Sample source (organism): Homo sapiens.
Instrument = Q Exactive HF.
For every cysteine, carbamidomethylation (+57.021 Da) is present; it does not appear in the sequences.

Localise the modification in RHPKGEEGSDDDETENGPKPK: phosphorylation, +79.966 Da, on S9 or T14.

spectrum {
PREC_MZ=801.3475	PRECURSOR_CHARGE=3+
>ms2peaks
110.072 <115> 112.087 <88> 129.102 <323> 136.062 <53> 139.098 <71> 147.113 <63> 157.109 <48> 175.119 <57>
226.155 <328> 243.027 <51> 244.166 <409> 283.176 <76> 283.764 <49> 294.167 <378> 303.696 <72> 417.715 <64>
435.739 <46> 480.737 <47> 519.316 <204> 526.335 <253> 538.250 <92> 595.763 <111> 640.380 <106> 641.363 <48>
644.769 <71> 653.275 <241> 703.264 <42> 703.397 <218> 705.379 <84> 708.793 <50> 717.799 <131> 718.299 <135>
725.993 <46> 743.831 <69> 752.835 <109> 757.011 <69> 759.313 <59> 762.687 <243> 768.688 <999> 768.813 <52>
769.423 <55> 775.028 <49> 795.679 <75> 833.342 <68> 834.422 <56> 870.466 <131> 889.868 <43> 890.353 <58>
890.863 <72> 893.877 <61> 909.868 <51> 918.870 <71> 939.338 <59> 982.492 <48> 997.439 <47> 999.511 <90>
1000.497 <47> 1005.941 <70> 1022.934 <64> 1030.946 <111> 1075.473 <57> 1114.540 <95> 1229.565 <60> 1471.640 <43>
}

It is on S9, making the peptide RHPKGEEGS[Phospho]DDDETENGPKPK. y8 at 870.466, y9 at 999.511 and y10 at 1114.540 can be explained by S9 but not by T14.

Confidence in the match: 99%
Annotation: 110.07 = immonium H, 112.09 = immonium R-17, 129.10 = y1-18, 147.11 = y1, 226.16 = y2-18, 244.17 = y2, 283.18 = internal PKG, 294.17 = b2, 417.72 = b7^2+, 435.74 = y8^2+, 480.74 = b9-98^2+, 519.32 = b4, 526.34 = y5, 538.25 = b10-98^2+, 595.76 = b11-98^2+, 640.38 = y6, 653.28 = b12-98^2+, 705.38 = b6, 717.80 = b13-98^2+, 718.30 = b13-98^2+ isotope, 768.69 = prec-98^3+, 769.42 = y7, 795.68 = prec-17^3+, 834.42 = b7, 870.47 = y8, 889.87 = b16-98^2+, 982.49 = y9-17, 999.51 = y9, 1005.94 = y19-98^2+, 1030.95 = b19-98^2+, 1114.54 = y10, 1229.57 = y11